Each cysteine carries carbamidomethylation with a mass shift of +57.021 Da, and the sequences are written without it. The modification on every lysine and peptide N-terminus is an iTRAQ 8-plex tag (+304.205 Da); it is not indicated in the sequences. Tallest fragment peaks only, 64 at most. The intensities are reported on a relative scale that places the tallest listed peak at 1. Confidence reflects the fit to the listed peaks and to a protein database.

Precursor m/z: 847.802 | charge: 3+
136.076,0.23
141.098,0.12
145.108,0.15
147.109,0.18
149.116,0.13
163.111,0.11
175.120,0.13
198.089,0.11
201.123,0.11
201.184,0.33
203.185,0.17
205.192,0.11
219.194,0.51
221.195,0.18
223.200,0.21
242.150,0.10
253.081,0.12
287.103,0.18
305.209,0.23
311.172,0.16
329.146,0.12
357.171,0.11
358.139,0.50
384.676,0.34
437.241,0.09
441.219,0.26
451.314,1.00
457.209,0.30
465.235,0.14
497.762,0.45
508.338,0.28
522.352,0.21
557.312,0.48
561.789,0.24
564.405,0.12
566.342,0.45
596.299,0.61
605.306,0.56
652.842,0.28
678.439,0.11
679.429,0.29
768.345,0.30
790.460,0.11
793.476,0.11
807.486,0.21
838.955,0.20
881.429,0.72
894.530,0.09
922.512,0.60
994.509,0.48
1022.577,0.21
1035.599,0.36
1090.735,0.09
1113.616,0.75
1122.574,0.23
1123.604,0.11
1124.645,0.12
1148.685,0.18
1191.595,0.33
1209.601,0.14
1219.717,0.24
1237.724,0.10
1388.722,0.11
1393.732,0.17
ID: SDNM(+15.99)IIQSIALLDQLDK 0.99
Modifications: oxidation on M4 | Formula: C96[13C]14H189N27[15N]2O36S | Calculated monoisotopic mass: 2540.3981 Da | Explained intensity: 37% | Bond coverage: 13 of 16 | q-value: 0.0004 | From protein: Nucleolar protein 56 (PTTT1_LOCUS44610, A0A8J9TDF4) | Residues: 172-188 | Residues whose order the peaks leave open: S1-M4
Peaks accounted for:
whole tag	305.209
y1	451.314
y2	566.342
y3	679.429
b4	768.345
y4-NH3	790.460
y4	807.486
b5	881.429
y5	922.512
b6	994.509
y6	1035.599
b7	1122.574
y7	1148.685
b8-H2O	1191.595
b8	1209.601
y8	1219.717
b10	1393.732

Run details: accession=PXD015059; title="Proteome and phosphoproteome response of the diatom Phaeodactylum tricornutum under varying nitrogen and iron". Sample species: Phaeodactylum tricornutum. The diatom Phaeodactylum tricornutum was grown under varying iron levels over a diel cycle, or under short-term nitrogen changes with different nitrogen sources. The proteome and phosphoproteome were profiled with iTRAQ labelling to find phosphorylation changes tied to nutrient status. Sample details: material: cells. Enzyme used for proteolysis: trypsin. The instrument in this experiment was LTQ Orbitrap Velos.